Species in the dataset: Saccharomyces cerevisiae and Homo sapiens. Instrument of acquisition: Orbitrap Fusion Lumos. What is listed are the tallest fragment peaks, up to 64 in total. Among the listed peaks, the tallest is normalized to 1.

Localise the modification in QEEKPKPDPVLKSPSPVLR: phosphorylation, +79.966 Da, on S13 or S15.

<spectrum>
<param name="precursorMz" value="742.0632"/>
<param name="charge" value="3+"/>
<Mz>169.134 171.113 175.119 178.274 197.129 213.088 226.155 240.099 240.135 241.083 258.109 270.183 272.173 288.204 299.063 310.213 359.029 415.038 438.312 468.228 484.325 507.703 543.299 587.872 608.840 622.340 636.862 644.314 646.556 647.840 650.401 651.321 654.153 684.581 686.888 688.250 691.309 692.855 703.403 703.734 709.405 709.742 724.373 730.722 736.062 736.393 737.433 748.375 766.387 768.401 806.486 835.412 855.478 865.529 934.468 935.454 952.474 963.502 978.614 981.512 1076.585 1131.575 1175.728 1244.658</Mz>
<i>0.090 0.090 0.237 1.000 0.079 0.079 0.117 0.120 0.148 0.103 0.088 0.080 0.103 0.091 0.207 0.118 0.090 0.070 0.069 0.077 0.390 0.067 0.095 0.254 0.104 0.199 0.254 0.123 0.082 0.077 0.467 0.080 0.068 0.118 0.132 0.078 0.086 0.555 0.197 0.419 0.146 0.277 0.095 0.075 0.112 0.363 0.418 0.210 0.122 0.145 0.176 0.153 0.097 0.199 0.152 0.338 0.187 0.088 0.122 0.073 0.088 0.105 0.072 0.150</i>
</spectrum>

S15 is the modified position, so the peptide reads QEEKPKPDPVLKSPS(ph)PVLR. S15, not S13, is consistent with y5 at 651.321 and y6 at 748.375.

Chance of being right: 0.99
Fragment annotation:
y6-H3PO4: 650.401
y7-H3PO4: 737.433
y4: 484.325
parent-NH3+++: 736.393
b8-NH3: 935.454
parent-H3PO4+++ isotope: 709.742
y11-H3PO4++: 587.872
y11++: 636.862
y1: 175.119
y6: 748.375
y8-H3PO4: 865.529
b11-H2O++: 622.340
b8: 952.474
y15-H3PO4++: 806.486
y7: 835.412
b8-H2O: 934.468
b11-NH3: 1244.658
parent-H3PO4+++: 709.405
b12-NH3++: 686.888
y9-H3PO4: 978.614
b2-H2O: 240.099
int PVL: 310.213
int KP: 226.155
parent-H2O+++: 736.062
b10-NH3: 1131.575
b2-NH3: 241.083
y15++: 855.478
y2: 288.204
int PV-CO: 169.134
y8: 963.502
b2: 258.109
y9: 1076.585
y5: 651.321
int PV: 197.129
int PD: 213.088
b8-NH3++: 468.228
int PVLK: 438.312